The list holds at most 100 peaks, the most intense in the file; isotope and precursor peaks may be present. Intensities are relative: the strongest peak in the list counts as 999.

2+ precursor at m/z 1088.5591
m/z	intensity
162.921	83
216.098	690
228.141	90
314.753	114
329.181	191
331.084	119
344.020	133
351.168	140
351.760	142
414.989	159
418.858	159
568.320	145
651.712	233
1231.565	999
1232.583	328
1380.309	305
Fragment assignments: y10 (1231.565), b2 +TN (216.098), b3 +L (329.181)
Possible identities: {"TNLIINYLPQNMSQEELR": "low, 60%"}
Observed mass: 2175.104 Da

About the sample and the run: Sample conditions: organism: Carassius carassius. Protease used: trypsin. Mass spectrometer used: Q Exactive.